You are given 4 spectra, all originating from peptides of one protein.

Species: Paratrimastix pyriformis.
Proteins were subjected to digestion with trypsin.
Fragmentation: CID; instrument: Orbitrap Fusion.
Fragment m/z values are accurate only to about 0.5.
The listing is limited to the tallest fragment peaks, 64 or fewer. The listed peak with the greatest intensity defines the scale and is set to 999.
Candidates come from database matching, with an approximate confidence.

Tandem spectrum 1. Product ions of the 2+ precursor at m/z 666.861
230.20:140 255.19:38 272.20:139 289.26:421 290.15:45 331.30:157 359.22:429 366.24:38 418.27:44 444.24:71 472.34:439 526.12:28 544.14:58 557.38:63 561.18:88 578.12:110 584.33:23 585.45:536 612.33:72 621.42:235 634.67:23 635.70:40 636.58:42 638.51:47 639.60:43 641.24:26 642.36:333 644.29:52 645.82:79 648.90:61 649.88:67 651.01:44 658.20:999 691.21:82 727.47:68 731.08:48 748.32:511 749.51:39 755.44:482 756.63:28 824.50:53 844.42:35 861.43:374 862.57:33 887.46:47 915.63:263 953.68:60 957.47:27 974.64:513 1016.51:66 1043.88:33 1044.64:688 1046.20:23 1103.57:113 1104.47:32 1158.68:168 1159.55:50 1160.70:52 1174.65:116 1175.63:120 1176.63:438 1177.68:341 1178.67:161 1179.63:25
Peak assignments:
- y2 +NR, 289.26
- y3 +E, 418.27
- y4 +C[Carbamidomethyl], 578.12
- y5 +L, 691.21
- y6 +G, 748.32
- y7 +L, 861.43
- y8 +L, 974.64
- b1 +[TMT6plex]-E, 359.22
- b2 +L, 472.34
- b3 +L, 585.45
- b4 +G, 642.36
- b5 +L, 755.44
- b6 +C[Carbamidomethyl], 915.63
- b7 +E, 1044.64
- b8 +N, 1158.68
- y2-NH3, 272.20
- y4-NH3, 561.18
- y7-NH3, 844.42
- y8-NH3, 957.47
- a1, 331.30
- a2, 444.24
- a3, 557.38
- prec-H2O^2+, 658.20
- y6 iso1, 749.51
- b5 iso1, 756.63
- y7 iso1, 862.57
- b8 iso1, 1159.55
Rank 1: [TMT6plex]-ELLGLC[Carbamidomethyl]ENR (confidence 0.99)

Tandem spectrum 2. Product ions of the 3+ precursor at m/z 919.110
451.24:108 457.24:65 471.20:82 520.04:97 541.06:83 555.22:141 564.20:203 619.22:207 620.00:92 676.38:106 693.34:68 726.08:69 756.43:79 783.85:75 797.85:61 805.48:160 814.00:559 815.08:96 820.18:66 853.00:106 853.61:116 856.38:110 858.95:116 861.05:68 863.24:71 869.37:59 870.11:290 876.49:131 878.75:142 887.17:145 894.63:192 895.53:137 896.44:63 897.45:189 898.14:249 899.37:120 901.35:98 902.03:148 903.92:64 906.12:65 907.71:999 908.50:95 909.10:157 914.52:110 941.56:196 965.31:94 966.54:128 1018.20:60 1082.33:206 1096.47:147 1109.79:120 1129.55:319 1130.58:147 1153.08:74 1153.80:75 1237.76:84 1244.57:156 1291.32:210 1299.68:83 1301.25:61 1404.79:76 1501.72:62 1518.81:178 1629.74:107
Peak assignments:
- y3 +FER, 451.24
- y4 +I, 564.20
- y5 +E, 693.34
- y7 +LC[Carbamidomethyl], 966.54
- y8 +Y, 1129.55
- y9 +D, 1244.57
- y10 +C[Carbamidomethyl], 1404.79
- y14^2+, 907.71
- y15^2+ +N, 965.31
- b2 +[TMT6plex]-RA, 457.24
- b7, 941.56
- b7^2+, 471.20
- b8^2+ +P, 520.04
- b9 +A, 1109.79
- b10 +Q, 1237.76
- b10^2+, 619.22
- b12^2+ +NC[Carbamidomethyl], 756.43
- b13^2+ +D, 814.00
- b17^2+, 1096.47
- b18^2+ +I, 1153.08
- b20^2+ +FE, 1291.32
- y11-NH3, 1501.72
- b11^2+ or y5-NH3, 676.38
- y8 iso1, 1130.58
Rank 1: [TMT6plex]-RAPSVSNPAQNC[Carbamidomethyl]DYLC[Carbamidomethyl]EIFER (confidence 0.99)

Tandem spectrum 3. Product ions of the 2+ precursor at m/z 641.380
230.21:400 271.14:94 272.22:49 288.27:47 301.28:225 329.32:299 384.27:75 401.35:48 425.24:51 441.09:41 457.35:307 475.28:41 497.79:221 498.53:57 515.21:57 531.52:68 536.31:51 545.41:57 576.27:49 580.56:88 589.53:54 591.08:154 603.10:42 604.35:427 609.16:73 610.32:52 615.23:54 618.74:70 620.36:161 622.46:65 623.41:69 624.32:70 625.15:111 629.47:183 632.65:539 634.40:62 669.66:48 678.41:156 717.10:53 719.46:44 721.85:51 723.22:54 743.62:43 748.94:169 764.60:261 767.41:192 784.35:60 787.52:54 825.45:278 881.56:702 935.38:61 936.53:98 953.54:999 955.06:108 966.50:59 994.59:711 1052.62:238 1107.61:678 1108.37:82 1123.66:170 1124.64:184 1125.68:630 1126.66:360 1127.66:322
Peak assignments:
- y2 +LR, 288.27
- y3 +L, 401.35
- y5 +YN, 678.41
- y6 +F, 825.45
- y7 +Q, 953.54
- b1 +[TMT6plex]-V, 329.32
- b2 +Q, 457.35
- b3 +F, 604.35
- b4 +Y, 767.41
- b5 +N, 881.56
- b6 +L, 994.59
- b7 +L, 1107.61
- y2-NH3, 271.14
- y3-NH3, 384.27
- y7-NH3, 936.53
- a1, 301.28
- prec-H2O^2+, 632.65
Rank 1: [TMT6plex]-VQFYNLLR (confidence 0.99)

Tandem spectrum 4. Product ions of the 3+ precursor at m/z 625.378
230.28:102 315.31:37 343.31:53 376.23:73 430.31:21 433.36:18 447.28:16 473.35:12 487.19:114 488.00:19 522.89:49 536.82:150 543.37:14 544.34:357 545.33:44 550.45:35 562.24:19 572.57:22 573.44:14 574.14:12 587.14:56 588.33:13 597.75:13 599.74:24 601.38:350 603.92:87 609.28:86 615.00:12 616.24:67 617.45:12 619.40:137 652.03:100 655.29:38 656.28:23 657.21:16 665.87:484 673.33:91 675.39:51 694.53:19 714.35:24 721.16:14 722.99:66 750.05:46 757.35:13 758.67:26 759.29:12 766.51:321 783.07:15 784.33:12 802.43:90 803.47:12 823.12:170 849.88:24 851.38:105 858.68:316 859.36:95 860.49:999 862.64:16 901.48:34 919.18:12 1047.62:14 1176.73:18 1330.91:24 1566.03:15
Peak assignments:
- y1 +K[TMT6plex], 376.23
- y2 +A, 447.28
- y3 +P, 544.34
- y4 +E, 673.33
- y5 +E, 802.43
- y6 +V, 901.48
- y9^2+ +GEK[TMT6plex], 722.99
- y10^2+ +S, 766.51
- b1 +[TMT6plex]-I, 343.31
- b4 +SGE, 616.24
- b6^2+ +K[TMT6plex]V, 536.82
- b7^2+ +E, 601.38
- b8 +E, 1330.91
- b8^2+, 665.87
- b10^2+ +PA, 750.05
- y4-H2O, 655.29
- a1, 315.31
- b3 or b5^2+, 487.19
- prec-H2O^3+, 619.40
- y3 iso1, 545.33
- y5 iso1, 803.47
Rank 1: [TMT6plex]-ISGEK[TMT6plex]VEEPAK[TMT6plex] (confidence 0.99)

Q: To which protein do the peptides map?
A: Ribosomal protein L19 (PAPYR_10548, A0ABQ8U7J0).